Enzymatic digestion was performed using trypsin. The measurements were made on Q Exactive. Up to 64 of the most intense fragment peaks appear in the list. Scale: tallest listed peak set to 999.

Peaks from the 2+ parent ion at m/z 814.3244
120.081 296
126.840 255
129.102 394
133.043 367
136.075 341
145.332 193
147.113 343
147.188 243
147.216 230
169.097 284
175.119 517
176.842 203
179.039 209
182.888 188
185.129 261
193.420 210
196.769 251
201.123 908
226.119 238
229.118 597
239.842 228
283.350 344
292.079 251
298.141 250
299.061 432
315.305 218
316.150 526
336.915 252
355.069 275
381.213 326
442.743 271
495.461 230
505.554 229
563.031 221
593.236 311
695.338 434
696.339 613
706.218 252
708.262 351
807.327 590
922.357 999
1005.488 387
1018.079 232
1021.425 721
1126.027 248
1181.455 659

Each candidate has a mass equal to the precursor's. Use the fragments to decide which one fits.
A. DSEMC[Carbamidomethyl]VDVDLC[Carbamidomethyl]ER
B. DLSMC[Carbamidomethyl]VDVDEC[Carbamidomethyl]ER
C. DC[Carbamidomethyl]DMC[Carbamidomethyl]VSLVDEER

Answer: B
How many b and y ions does each candidate match? 1 for A, 9 for B and 1 for C.

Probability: 0.99
Assigned peaks:
  175.12 y1
  593.24 y4
  708.26 y5
  807.33 y6
  922.36 y7
  1021.43 y8
  1181.46 y9
  229.12 b2
  316.15 b3
  298.14 b3-H2O
  201.12 a2
  133.04 immonium C(cam)